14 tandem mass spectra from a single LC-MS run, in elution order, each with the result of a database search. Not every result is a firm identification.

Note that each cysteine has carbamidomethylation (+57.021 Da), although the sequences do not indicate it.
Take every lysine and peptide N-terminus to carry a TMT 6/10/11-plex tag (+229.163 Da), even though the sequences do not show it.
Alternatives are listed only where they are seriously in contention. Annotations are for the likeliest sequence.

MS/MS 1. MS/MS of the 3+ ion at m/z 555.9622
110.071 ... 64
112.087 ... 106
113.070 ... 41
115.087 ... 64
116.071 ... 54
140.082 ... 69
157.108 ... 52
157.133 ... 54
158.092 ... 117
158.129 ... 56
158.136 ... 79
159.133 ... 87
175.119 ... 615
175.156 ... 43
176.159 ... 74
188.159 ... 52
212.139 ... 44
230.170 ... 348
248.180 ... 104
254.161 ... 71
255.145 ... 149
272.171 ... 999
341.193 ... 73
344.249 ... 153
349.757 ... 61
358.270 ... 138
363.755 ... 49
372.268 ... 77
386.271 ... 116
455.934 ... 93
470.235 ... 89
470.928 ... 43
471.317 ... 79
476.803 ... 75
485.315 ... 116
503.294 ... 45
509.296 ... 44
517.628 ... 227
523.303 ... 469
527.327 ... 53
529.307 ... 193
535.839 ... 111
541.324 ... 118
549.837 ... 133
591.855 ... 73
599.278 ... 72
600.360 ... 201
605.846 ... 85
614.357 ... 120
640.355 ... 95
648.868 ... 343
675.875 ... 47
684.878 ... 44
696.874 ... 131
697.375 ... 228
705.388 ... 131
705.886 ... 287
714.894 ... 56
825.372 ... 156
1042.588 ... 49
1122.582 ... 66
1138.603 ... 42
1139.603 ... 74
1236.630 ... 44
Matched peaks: 175.119: y1 | 272.171: y2 | 386.271: b1 | 372.268: b2^2 | 485.315: b4^2 | 549.837: b5^2 | 614.357: b6^2 | 157.108: y1-18 | 158.092: y1-17 | 254.161: y2-18 | 255.145: y2-17 | 341.193: y3-98 | 470.235: y4-98 | 599.278: y5-98 | 825.372: y7-98 | 363.755: b2-17^2 | 476.803: b4-17^2 | 541.324: b5-17^2 | 605.846: b6-17^2 | 648.868: b7-98^2 | 523.303: parent-98^3 | 112.087: imm(R-17) | 230.170: tag ion
Candidate sequences: {"RKPEEES[+79.9663]PR": "99%"}
Chemical formula: C62[13C]8H119N18[15N]2O24P; Calculated mass: 1664.8653 Da; Bonds covered: 7 of 8; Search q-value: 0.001; Measured neutral mass: 1664.865 Da

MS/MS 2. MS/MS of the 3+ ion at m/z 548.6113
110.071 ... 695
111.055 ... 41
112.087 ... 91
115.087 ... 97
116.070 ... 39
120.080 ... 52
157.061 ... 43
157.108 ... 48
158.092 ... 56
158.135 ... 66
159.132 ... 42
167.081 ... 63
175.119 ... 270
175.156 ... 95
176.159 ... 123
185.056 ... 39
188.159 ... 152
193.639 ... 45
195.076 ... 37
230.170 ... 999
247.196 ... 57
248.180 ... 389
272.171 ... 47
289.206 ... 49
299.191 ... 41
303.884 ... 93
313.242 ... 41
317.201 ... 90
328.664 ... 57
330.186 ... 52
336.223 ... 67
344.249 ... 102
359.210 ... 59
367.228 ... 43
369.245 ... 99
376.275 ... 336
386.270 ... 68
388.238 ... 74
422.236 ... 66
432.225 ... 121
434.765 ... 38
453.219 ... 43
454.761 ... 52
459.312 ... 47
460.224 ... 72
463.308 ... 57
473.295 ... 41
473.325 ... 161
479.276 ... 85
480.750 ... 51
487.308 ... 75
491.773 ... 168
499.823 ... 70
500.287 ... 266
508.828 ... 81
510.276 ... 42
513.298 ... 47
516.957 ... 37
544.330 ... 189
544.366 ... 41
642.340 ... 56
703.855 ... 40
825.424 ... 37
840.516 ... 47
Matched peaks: 376.275: y1 | 463.308: y2 | 317.201: b1 | 388.238: b2 | 487.308: b3 | 544.330: b4 | 289.206: a1 | 459.312: a3 | 110.071: imm(H) | 230.170: tag ion
Candidate sequences: {"SAVGHEY[+79.9663]QSK": "95%"}
Chemical formula: C63[13C]8H113N16[15N]2O24P; Calculated mass: 1642.8122 Da; Bonds covered: 6 of 9; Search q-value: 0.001; Measured neutral mass: 1642.812 Da

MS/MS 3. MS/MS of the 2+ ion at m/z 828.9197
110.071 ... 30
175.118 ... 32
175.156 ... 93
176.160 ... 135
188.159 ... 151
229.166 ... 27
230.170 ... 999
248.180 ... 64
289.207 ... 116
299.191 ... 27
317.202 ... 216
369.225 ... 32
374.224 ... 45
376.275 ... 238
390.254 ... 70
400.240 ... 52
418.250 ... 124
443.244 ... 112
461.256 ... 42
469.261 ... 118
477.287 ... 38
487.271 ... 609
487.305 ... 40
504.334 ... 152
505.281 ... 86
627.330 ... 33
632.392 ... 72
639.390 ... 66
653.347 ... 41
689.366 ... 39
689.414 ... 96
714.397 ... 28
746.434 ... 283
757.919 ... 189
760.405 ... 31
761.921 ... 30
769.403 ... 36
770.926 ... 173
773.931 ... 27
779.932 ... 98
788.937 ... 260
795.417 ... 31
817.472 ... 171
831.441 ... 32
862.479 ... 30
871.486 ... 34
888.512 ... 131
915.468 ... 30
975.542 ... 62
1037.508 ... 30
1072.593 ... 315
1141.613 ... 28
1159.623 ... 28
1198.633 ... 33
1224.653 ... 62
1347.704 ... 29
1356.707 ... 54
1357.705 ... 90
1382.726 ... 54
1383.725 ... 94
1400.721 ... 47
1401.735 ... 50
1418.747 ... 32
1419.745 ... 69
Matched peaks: 376.275: y1 | 504.334: y2 | 632.392: y3 | 689.414: y4 | 746.434: y5 | 817.472: y6 | 888.512: y7 | 975.542: y8 | 1072.593: y9 | 317.202: b1 | 418.250: b2 | 487.305: y2-17 | 871.486: y7-17 | 1141.613: y10-98 | 400.240: b2-18 | 487.271: b3-98 | 289.207: a1 | 390.254: a2 | 779.932: parent-98^2 | 230.170: tag ion
Candidate sequences: {"STS[+79.9663]PSAAGGQQK": "95%"}
Chemical formula: C60[13C]8H116N17[15N]2O26P; Calculated mass: 1655.8286 Da; Bonds covered: 11 of 11; Measured neutral mass: 1655.825 Da

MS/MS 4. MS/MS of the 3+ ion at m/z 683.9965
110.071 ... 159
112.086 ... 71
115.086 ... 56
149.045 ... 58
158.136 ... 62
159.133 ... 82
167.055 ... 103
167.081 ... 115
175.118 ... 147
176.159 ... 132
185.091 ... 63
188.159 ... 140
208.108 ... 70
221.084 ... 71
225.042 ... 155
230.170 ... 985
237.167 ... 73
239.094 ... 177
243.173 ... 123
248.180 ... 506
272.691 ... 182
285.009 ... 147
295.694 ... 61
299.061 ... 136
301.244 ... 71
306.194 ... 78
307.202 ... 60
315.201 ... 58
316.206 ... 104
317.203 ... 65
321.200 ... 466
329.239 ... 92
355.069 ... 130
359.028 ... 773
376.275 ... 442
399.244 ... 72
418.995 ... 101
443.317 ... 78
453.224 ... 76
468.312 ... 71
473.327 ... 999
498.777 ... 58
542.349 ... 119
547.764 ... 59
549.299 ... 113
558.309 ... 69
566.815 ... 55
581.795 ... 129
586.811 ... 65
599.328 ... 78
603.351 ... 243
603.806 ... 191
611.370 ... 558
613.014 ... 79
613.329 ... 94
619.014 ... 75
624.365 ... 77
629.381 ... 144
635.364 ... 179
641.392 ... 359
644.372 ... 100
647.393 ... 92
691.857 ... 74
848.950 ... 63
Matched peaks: 376.275: y1 | 473.327: y2 | 237.167: y2^2 | 329.239: b1 | 243.173: b2^2 | 547.764: b8^2 | 542.349: y3-98 | 629.381: y4-98 | 468.312: b2-17 | 641.392: b4-98 | 321.200: b4-98^2 | 453.224: b6-18^2 | 498.777: b8-98^2 | 549.299: b9-98^2 | 613.329: b10-98^2 | 301.244: a1 | 112.086: imm(R-17) | 230.170: tag ion
Candidate sequences: {"VRSS[+79.9663]PSGNTQSS[+79.9663]PK": "85%", "VRS[+79.9663]SPSGNTQSS[+79.9663]PK": "5%", "VRSS[+79.9663]PSGNTQS[+79.9663]SPK": "5%"}
These differ only in where the modification sits.
Chemical formula: C73[13C]8H140N22[15N]2O33P2; Calculated mass: 2048.9699 Da; Bonds covered: 5 of 13; Measured neutral mass: 2048.968 Da

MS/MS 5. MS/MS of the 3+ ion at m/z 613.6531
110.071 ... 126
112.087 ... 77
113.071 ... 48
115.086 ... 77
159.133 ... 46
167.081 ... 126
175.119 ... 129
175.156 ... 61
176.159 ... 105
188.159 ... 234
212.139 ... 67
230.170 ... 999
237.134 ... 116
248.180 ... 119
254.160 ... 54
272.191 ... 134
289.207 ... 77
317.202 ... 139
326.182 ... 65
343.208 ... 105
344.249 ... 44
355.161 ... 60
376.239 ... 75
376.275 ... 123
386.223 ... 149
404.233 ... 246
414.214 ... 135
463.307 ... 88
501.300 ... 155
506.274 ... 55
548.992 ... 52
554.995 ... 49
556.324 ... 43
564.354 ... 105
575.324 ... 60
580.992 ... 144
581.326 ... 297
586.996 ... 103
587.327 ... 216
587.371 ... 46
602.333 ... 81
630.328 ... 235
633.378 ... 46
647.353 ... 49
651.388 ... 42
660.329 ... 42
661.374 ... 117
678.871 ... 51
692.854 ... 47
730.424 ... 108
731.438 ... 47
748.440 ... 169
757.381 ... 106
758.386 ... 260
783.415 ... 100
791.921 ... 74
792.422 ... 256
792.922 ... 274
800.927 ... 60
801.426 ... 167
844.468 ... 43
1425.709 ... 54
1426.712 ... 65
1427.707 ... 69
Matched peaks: 376.275: y1 | 463.307: y2 | 564.354: y3 | 317.202: b1 | 404.233: b2 | 630.328: b4 | 758.386: b5 | 506.274: b7^2 | 633.378: y4-98 | 730.424: y5-98 | 556.324: y8-98^2 | 386.223: b2-18 | 289.207: a1 | 376.239: a2 | 602.333: a4 | 580.992: parent-98^3 | 355.161: int. PEQ | 112.087: imm(R-17) | 230.170: tag ion | 581.326: parent-98^3 M+1
Candidate sequences: {"SSPEQPRPS[+79.9663]TSK": "95%"}
Chemical formula: C69[13C]8H130N19[15N]2O28P; Calculated mass: 1837.9341 Da; Bonds covered: 8 of 11; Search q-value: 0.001; Measured neutral mass: 1837.937 Da

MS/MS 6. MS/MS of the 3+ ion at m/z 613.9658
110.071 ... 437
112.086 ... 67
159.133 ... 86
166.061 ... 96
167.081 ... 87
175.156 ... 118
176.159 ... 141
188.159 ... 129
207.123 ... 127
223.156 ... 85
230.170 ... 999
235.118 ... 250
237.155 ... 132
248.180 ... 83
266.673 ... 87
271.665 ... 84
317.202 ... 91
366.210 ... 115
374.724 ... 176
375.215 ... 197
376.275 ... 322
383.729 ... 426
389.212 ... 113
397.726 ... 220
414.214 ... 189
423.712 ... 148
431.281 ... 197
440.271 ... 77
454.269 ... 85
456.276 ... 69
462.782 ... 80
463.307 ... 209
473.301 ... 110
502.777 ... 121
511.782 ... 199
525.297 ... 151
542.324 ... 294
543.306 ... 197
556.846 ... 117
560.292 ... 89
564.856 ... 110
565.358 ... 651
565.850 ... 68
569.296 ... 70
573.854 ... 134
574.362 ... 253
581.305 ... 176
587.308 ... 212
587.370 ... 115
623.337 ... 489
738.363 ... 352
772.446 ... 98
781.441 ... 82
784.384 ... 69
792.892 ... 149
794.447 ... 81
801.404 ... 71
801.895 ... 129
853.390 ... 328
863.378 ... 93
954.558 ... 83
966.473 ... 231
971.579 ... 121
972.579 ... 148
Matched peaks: 376.275: y1 | 463.307: y2 | 623.337: y3 | 738.363: y4 | 853.390: y5 | 966.473: y6 | 317.202: b1 | 473.301: b2 | 237.155: b2^2 | 456.276: b2-17 | 542.324: b3-98 | 271.665: b3-98^2 | 502.777: b7-98^2 | 560.292: b8-98^2 | 581.305: parent-98^3 | 110.071: imm(H) | 112.086: imm(R-17) | 230.170: tag ion
Candidate sequences: {"SRS[+79.9663]PHLDDCSK": "99%"}
Chemical formula: C67[13C]8H125N20[15N]2O27PS; Calculated mass: 1838.8752 Da; Bonds covered: 8 of 10; Measured neutral mass: 1838.876 Da

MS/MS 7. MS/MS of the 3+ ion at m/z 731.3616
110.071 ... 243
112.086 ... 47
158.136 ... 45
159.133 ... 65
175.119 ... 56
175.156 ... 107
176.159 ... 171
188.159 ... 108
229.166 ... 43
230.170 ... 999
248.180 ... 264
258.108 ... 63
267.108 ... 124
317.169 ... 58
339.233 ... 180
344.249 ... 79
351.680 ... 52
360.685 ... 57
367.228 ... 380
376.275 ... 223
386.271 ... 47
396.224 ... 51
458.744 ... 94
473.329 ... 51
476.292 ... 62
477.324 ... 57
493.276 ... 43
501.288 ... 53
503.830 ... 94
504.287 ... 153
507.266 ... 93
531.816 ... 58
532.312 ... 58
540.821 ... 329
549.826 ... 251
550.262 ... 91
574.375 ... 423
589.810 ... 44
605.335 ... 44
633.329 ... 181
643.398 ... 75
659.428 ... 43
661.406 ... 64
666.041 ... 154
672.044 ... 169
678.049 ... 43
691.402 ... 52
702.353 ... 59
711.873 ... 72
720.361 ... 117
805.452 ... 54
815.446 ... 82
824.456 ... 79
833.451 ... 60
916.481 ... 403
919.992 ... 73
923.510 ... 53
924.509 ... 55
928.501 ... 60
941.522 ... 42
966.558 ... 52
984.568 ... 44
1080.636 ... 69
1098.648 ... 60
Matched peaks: 376.275: y1 | 477.324: y2 | 574.375: y3 | 589.810: y8^2 | 367.228: b1 | 504.287: b2 | 633.329: b3 | 317.169: b3^2 | 720.361: b4 | 360.685: b4^2 | 833.451: b5 | 643.398: y4-98 | 1080.636: y8-98 | 540.821: y8-98^2 | 702.353: b4-18 | 351.680: b4-18^2 | 916.481: b6-98 | 458.744: b6-98^2 | 507.266: b7-98^2 | 339.233: a1 | 476.292: a2 | 605.335: a3 | 805.452: a5 | 267.108: int. HE | 110.071: imm(H) | 112.086: imm(R-17) | 230.170: tag ion
Candidate sequences: {"HHESIT[+79.9663]PPSRS[+79.9663]PTK": "55%", "HHESIT[+79.9663]PPS[+79.9663]RSPTK": "45%"}
These differ only in where the modification sits.
Measured neutral mass: 2191.063 Da

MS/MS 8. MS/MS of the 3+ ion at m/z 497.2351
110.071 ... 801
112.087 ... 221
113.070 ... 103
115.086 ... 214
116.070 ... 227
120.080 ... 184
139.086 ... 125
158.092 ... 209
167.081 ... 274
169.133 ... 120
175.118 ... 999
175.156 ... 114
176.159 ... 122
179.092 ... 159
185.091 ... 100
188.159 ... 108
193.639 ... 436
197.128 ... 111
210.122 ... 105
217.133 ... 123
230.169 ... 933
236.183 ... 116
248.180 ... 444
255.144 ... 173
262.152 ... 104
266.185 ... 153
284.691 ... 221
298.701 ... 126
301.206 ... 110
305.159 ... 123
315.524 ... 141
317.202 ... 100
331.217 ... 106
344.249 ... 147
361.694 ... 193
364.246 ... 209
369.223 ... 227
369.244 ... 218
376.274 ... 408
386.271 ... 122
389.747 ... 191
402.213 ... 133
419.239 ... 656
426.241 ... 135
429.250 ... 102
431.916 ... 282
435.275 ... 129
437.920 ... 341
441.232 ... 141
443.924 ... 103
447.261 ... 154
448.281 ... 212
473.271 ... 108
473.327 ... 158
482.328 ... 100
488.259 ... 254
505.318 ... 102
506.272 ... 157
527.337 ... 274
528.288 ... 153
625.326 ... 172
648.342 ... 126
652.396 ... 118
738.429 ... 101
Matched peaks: 175.118: y1 | 419.239: y3 | 210.122: y3^2 | 386.271: b1 | 193.639: b1^2 | 158.092: y1-17 | 305.159: y2-17 | 402.213: y3-17 | 488.259: y4-98 | 482.328: b2-17 | 648.342: b3-18 | 284.691: b3-98^2 | 110.071: imm(H) | 112.087: imm(R-17) | 120.080: imm(F) | 230.169: tag ion
Candidate sequences: {"RLS[+79.9663]THS[+79.9663]PFR": "70%", "RLS[+79.9663]T[+79.9663]HSPFR": "20%", "RLST[+79.9663]HS[+79.9663]PFR": "5%"}
These differ only in where the modification sits.
Measured neutral mass: 1488.683 Da

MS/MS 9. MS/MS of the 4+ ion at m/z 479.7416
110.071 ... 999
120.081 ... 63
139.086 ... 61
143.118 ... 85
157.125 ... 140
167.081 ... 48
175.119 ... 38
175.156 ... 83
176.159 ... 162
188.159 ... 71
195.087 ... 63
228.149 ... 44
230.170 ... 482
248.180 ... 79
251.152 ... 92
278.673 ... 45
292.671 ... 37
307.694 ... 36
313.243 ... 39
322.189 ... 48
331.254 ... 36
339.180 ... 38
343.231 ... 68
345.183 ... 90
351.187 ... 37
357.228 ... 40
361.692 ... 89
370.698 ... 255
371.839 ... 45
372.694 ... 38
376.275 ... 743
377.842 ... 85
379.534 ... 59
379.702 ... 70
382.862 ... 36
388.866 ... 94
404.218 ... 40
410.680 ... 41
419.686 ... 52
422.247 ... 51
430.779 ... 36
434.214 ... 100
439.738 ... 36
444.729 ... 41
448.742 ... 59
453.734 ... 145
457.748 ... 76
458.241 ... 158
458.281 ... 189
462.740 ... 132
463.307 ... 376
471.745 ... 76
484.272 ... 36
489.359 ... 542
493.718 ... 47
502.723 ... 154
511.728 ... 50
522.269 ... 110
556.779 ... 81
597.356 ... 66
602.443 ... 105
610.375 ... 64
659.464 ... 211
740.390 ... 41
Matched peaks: 376.275: y1 | 489.359: y2 | 602.443: y3 | 659.464: y4 | 228.149: b2-98^2 | 292.671: b3-98^2 | 419.686: b5-98^2 | 511.728: b7-98^2 | 110.071: imm(H) | 230.170: tag ion
Candidate sequences: {"S[+79.9663]RESS[+79.9663]PSHGLLK": "60%", "S[+79.9663]RES[+79.9663]SPSHGLLK": "20%", "S[+79.9663]RESSPS[+79.9663]HGLLK": "10%"}
These differ only in where the modification sits.
Measured neutral mass: 1914.937 Da

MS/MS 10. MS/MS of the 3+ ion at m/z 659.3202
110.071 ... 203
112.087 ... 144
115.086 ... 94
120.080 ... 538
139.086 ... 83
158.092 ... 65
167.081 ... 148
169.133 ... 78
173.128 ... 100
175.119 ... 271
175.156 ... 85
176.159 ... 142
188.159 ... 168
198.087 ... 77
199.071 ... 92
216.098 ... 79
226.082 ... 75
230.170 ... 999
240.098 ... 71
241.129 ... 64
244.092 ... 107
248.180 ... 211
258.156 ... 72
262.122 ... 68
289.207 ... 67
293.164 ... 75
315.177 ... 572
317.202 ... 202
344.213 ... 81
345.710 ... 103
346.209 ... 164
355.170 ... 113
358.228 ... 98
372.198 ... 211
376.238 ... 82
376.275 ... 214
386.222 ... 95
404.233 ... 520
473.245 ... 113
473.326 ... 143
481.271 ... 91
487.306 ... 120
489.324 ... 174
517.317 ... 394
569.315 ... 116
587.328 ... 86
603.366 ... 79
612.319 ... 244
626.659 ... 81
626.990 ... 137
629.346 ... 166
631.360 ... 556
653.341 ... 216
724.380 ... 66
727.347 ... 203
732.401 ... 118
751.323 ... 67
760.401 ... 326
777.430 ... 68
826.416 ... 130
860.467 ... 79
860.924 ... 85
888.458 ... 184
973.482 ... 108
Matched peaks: 175.119: y1 | 317.202: b1 | 404.233: b2 | 517.317: b3 | 631.360: b4 | 760.401: b5 | 888.458: b6 | 158.092: y1-17 | 372.198: y3-98 | 629.346: y5-98 | 315.177: y5-98^2 | 386.222: b2-18 | 289.207: a1 | 376.238: a2 | 489.324: a3 | 603.366: a4 | 860.467: a6 | 626.659: parent-98^3 | 216.098: int. NE-28 | 226.082: int. NE-18 | 244.092: int. NE | 258.156: int. TR | 112.087: imm(R-17) | 120.080: imm(F) | 230.170: tag ion | 626.990: parent-98^3 M+1
Candidate sequences: {"SSINEQFVDTRQS[+79.9663]R": "75%", "SSINEQFVDT[+79.9663]RQSR": "20%"}
These differ only in where the modification sits.
Measured neutral mass: 1974.939 Da

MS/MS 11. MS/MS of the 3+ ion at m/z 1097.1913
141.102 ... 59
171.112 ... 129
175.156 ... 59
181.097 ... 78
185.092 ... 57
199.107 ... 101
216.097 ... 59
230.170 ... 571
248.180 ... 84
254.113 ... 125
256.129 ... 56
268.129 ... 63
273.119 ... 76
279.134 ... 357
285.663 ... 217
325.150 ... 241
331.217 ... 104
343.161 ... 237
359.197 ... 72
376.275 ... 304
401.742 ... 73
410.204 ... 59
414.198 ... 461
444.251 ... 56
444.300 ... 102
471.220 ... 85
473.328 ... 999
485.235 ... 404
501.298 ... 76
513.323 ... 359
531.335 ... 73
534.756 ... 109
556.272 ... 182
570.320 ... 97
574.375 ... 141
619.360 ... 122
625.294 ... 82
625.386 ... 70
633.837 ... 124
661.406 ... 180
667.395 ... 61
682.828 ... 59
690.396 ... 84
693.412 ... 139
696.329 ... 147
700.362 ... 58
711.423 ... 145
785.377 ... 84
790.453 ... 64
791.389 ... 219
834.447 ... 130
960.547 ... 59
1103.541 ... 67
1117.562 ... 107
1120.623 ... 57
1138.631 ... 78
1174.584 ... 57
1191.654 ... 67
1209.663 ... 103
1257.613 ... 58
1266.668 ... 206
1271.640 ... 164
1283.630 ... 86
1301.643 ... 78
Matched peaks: 376.275: y1 | 473.328: y2 | 574.375: y3 | 661.406: y4 | 790.453: y5 | 331.217: b1 | 444.300: b2 | 1103.541: y8-98 | 1301.643: y10-98 | 513.323: b3-98 | 711.423: b5-98 | 791.389: b5-18 | 1138.631: b10-98 | 1209.663: b11-98 | 256.129: int. PAS | 273.119: int. SQG | 414.198: int. PTSQ | 471.220: int. PTSQG | 230.170: tag ion
Candidate sequences: {"TLS[+79.9663]PTPASATAPTSQGIPTS[+79.9663]DEESTPK": "45%", "TLSPT[+79.9663]PASATAPTSQGIPTS[+79.9663]DEESTPK": "30%", "TLS[+79.9663]PTPASATAPTSQGIPT[+79.9663]SDEESTPK": "5%", "anything else": "20%"}
These differ only in where the modification sits.
Measured neutral mass: 3288.552 Da

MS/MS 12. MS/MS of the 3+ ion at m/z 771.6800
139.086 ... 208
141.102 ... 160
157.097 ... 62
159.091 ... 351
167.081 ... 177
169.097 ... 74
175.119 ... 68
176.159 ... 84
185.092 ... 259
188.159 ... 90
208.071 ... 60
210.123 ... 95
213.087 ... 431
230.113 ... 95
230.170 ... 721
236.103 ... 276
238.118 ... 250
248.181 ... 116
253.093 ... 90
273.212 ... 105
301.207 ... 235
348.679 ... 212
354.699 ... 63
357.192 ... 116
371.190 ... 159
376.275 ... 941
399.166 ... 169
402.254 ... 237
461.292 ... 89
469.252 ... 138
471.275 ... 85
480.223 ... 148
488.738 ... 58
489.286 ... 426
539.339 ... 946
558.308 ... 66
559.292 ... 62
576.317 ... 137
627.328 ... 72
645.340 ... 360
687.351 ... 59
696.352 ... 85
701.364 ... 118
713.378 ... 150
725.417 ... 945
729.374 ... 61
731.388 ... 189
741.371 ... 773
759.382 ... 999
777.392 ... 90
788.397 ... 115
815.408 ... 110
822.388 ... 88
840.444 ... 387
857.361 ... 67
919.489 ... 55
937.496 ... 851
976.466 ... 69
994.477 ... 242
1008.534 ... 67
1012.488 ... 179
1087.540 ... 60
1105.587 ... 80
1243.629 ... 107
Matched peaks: 376.275: y1 | 539.339: y2 | 725.417: y3 | 840.444: y4 | 937.496: y5 | 469.252: y5^2 | 1008.534: y6 | 1105.587: y7 | 301.207: b1 | 402.254: b2 | 489.286: b3 | 576.317: b4 | 857.361: b6 | 354.699: y3-17^2 | 919.489: y5-18 | 471.275: b3-18 | 558.308: b4-18 | 645.340: b5-98 | 759.382: b6-98 | 273.212: a1 | 461.292: a3 | 141.102: int. PA-28 | 157.097: int. PS-28 | 167.081: int. PS-18 | 169.097: int. PA | 185.092: int. PS | 213.087: int. PD | 399.166: int. PDW | 159.091: imm(W) | 230.170: tag ion
Candidate sequences: {"ATSSS[+79.9663]NPSS[+79.9663]PAPDWYK": "70%", "ATSSS[+79.9663]NPS[+79.9663]SPAPDWYK": "20%", "ATSSSNPS[+79.9663]S[+79.9663]PAPDWYK": "10%"}
These differ only in where the modification sits.
Measured neutral mass: 2312.018 Da

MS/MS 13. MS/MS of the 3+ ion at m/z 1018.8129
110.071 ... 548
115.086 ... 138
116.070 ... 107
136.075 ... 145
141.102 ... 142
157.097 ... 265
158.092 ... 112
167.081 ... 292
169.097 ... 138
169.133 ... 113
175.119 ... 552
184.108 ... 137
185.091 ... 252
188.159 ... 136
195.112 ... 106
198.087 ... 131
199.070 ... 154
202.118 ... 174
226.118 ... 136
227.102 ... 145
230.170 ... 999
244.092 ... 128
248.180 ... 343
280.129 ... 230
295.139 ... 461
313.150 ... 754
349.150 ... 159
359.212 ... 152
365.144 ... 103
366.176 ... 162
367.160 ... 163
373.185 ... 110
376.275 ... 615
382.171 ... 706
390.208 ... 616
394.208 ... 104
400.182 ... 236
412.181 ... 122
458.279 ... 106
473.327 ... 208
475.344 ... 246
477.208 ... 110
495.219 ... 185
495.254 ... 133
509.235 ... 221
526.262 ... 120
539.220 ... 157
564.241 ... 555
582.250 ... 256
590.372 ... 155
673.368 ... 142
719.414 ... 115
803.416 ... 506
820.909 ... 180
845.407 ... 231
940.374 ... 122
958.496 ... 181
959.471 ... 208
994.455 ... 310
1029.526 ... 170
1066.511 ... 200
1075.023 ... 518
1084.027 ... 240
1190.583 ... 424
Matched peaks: 175.119: y1 | 803.416: y6 | 359.212: b1 | 458.279: b2 | 845.407: b5 | 958.496: b6 | 1029.526: b7 | 158.092: y1-17 | 230.170: tag ion
Candidate sequences: {"EVEEELATSGGQS[+79.9663]PTGEQIPQFQQR": "30%", "EVEEELAT[+79.9663]SGGQSPTGEQIPQFQQR": "20%", "EVEEELATS[+79.9663]GGQSPTGEQIPQFQQR": "20%", "EVEEELATSGGQSPT[+79.9663]GEQIPQFQQR": "15%"}
These differ only in where the modification sits.
Measured neutral mass: 3053.417 Da

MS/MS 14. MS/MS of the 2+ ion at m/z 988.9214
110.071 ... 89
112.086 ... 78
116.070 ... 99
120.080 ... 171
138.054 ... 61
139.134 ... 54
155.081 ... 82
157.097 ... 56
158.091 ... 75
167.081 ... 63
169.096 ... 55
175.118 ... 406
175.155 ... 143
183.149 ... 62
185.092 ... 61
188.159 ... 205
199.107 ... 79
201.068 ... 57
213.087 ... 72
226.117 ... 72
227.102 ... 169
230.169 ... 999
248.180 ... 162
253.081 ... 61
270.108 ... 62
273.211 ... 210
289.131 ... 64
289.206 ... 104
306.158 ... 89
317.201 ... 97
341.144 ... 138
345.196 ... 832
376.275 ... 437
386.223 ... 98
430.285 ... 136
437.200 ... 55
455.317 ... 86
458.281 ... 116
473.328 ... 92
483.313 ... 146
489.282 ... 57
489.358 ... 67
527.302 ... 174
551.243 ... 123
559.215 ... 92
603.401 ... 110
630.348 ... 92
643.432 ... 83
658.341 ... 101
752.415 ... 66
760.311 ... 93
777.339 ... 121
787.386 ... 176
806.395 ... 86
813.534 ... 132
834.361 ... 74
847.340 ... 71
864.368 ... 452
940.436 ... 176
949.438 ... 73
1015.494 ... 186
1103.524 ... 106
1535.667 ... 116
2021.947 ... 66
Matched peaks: 175.118: y1 | 306.158: y2 | 437.200: y3 | 551.243: y4 | 777.339: y6 | 864.368: y7 | 345.196: b1 | 458.281: b2 | 158.091: y1-17 | 289.131: y2-17 | 760.311: y6-17 | 847.340: y7-17 | 527.302: b3-98 | 658.341: b4-98 | 787.386: b5-98 | 1015.494: b7-98 | 317.201: a1 | 430.285: a2 | 341.144: int. PEN | 112.086: imm(R-17) | 230.169: tag ion
Candidate sequences: {"DIS[+79.9663]MEIDSPENMMR": "99%"}
Chemical formula: C74[13C]4H131N19[15N]O31PS3; Calculated mass: 1975.8293 Da; Bonds covered: 8 of 13; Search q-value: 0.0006; Measured neutral mass: 1975.828 Da

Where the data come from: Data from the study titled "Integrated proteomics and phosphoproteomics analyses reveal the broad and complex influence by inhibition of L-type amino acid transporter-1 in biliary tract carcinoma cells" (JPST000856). Material from Homo sapiens was analysed. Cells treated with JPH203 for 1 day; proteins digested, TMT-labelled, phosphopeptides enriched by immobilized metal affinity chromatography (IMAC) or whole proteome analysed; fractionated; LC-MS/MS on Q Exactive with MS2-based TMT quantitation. Sample conditions: strain: KKU-213; material: biliary tract cancer cells; extract: IMAC phosphopeptide enrichment. Proteolysis was carried out with trypsin. The spectra were recorded on Q Exactive.